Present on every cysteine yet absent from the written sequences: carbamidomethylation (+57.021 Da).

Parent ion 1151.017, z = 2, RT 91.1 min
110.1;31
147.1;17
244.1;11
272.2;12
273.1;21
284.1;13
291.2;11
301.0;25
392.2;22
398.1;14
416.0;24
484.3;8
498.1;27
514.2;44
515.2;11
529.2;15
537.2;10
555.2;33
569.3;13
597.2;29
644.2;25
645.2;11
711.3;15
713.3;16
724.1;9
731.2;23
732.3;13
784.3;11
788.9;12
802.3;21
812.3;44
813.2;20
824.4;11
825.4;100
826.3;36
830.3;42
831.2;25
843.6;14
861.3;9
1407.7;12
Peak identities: 272.2 y2 +PR, 514.2 y4 +QN, 825.4 y7 +PVD, 301.0 b2 +HY, 416.0 b3 +D, 529.2 b4 +L, 644.2 b5 +D, 731.2 b6 +S, 830.3 b7 +V, 711.3 y6-NH3, 398.1 b3-H2O, 713.3 b6-H2O, 812.3 b7-H2O, 273.1 a2, 802.3 a7, 515.2 y4 isotope, 645.2 b5 isotope, 732.3 b6 isotope, 813.2 b7-H2O isotope, 826.3 y7 isotope, 831.2 b7 isotope
Matches:
* HYDLDSVPM[Oxidation]TWDPVDQNPR - 99%
Mods: oxidation on M9 | Monoisotopic mass: 2300.0168 Da | Intensity explained: 65% | Bond coverage: 9 of 18 | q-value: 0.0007 | From protein: Putative helicase MOV-10 (Mov10, P23249) | Location: 358-376 | Species: Mus musculus | Order taken from the database: H1-Y2, P8-D12, P13-D15, Q16-N17, P18-R19

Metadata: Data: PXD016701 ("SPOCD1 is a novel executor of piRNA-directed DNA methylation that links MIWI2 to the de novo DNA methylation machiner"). Sample from Mus musculus. The sample: material: foetal testis; time: embryonic day 16.5; genotype: wild type; treatment: benzonase; extract: anti-HA immunoprecipitation. For digestion, trypsin was used. Mass spectrometer Orbitrap Fusion Lumos, fragmentation HCD. Fragment tolerance: 0.5 m/z.